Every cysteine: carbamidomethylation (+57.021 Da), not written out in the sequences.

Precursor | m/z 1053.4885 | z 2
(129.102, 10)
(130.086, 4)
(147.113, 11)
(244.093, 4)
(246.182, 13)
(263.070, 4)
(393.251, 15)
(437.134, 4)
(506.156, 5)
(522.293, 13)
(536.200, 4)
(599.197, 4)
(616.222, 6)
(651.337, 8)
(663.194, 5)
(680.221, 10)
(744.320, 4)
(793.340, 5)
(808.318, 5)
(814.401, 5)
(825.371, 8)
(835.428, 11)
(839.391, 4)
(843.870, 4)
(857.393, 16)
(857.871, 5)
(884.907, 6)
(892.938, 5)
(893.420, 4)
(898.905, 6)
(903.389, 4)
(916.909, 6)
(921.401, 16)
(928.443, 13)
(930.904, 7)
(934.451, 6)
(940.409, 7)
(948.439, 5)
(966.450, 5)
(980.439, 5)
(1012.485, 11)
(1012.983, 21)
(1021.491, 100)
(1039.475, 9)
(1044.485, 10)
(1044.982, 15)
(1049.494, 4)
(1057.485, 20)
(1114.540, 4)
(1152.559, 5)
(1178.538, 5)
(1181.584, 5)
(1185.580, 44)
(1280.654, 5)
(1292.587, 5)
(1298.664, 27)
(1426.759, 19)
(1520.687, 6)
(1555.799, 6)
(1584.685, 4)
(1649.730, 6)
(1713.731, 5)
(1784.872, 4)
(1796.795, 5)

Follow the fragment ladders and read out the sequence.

In neutral form, the 2+ precursor at m/z 1053.4885 has a mass of 2104.962 Da.

For the y series, read from the C-terminus and start from water plus a proton (19.018):
y1 147.113: +128.095 = K
y2 246.182: +99.069 = V
y3 393.251: +147.069 = F
y4 522.293: +129.042 = E
y5 651.337: +129.044 = E
y6 814.401: +163.064 = Y
y7 928.443: +114.042 = N
y8 1057.485: +129.042 = E
y9 1185.580: +128.095 = K
y10 1298.664: +113.084 = L/I
y11 1426.759: +128.095 = K
y12 1555.799: +129.040 = E
y14 1784.872: +229.073 = a gap that fits D + N (order open)
Taking the last y ion from MH+ leaves 321.10 = an open gap

b ladder, read from the N-terminal end, beginning with a proton (1.007):
b(n) 437.134: +436.127 = an open gap
b(n) 680.221: +243.087 = a gap that fits D + Q, or E + N, or G + W (order open)
b(n) 808.318: +128.097 = K
b(n) 921.401: +113.083 = L/I
b(n) 1049.494: +128.093 = K
b(n) 1178.538: +129.044 = E
b(n) 1292.587: +114.049 = N
b(n) 1584.685: +292.098 = a gap that fits E + Y (order open)
b(n) 1713.731: +129.046 = E
MH+ less water exceeds the last b ion by 374.23, corresponding to an open gap

Across the two ladders, b 437.134 to the complement of y 1784.872: 115.03 = D
Across the two ladders, b 437.134 to the complement of y 1555.799: 114.04 = N

Reading, N- to C-terminus: <321.10>DNEKLKENYEEFVK (unresolved stretches are given as masses). L is written for L/I.

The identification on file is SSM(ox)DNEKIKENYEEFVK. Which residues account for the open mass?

SSM(ox) accounts for the 321.10 gap (calc. 321.099).
Its calculated mass is 2104.962 Da, and the precursor gives 2104.962.

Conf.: confident, 99%
Fragment matches: 129.102: y(1)-H2O | 130.086: y(1)-NH3 | 147.113: y(1) | 244.093: internal-NE | 246.182: y(2) | 263.070: internal-M(ox)D | 393.251: y(3) | 437.134: b(4) | 506.156: internal-M(ox)DNE | 522.293: y(4) | 536.200: internal-ENYE | 616.222: b(6)-CH4SO | 651.337: y(5) | 663.194: b(6)-NH3 | 680.221: b(6) | 744.320: b(7)-CH4SO | 808.318: b(7) | 814.401: y(6) | 835.428: y(13)^2 | 857.393: b(8)-CH4SO | 892.938: y(14)^2 | 903.389: b(8)-H2O | 921.401: b(8) | 928.443: y(7) | 930.904: b(15)^2 | 934.451: y(15)-CH4SO^2 | 966.450: y(15)^2 | 980.439: b(16)^2 | 1021.491: a(9) | 1039.475: y(8)-H2O | 1044.485: precursor-H2O^2 | 1044.982: precursor-NH3^2 | 1049.494: b(9) | 1057.485: y(8) | 1114.540: b(10)-CH4SO | 1178.538: b(10) | 1185.580: y(9) | 1280.654: y(10)-H2O | 1292.587: b(11) | 1298.664: y(10) | 1426.759: y(11) | 1520.687: b(13)-CH4SO | 1555.799: y(12) | 1584.685: b(13) | 1649.730: b(14)-CH4SO | 1713.731: b(14) | 1784.872: y(14) | 1796.795: b(15)-CH4SO